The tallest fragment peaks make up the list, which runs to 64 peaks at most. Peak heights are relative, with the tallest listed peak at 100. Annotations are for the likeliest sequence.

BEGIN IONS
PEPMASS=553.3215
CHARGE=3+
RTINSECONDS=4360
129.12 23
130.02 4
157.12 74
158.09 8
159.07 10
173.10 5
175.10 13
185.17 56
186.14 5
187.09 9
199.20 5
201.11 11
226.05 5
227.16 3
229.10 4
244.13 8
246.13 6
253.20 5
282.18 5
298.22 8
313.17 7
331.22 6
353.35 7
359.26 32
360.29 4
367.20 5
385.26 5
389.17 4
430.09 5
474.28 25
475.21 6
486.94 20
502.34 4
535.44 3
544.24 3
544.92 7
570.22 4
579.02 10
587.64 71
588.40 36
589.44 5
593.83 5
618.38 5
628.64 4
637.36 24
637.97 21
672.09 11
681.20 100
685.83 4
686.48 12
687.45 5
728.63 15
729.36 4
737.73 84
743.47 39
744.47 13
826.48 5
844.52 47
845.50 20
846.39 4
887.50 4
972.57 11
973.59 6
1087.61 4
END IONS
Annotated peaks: 175.10: y1+ +R; 246.13: y2+ +A; 359.26: y3+ +L; 474.28: y4+ +D; 686.48: y6+ +VI; 743.47: y7+ +G; 844.52: y8+ +T; 1087.61: y10+ +DK; 587.64: y11++ +S; 637.36: y12++ +V; 681.20: y13++ +S; 737.73: y14++ +L; 185.17: b2+ +AL; 298.22: b3+ +L; 385.26: b4+ +S; 826.48: y8-H2O+; 579.02: y11-H2O++; 672.09: y13-H2O++; 728.63: y14-H2O++; 367.20: b4-H2O+; 157.12: a2+ or y1-H2O+; 486.94: y9++ or b10++; 972.57: y9+ or b10+; 360.29: y3+ isotope; 475.21: y4+ isotope; 687.45: y6+ isotope; 744.47: y7+ isotope; 845.50: y8+ isotope
Proposed sequence: ALLSVSDKTGVIDLAR
Chance of being right: 99%
Modified residues: none; Theoretical neutral mass: 1656.9410 Da; Mass error: +1.0 ppm; Explained intensity: 74%; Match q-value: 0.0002; Protein match: Bifunctional purine biosynthesis protein PurH (purH, A0ABU5LRN6); Measured neutral mass: 1656.943 Da

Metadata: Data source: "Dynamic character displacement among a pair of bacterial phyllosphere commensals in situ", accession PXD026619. The study covers Rhizobium sp. Leaf68 and Sphingomonas sp. Leaf257. The peptides come from proteins digested with trypsin. Setup: Orbitrap Fusion, HCD. Expect fragment mass errors of up to 0.5 m/z.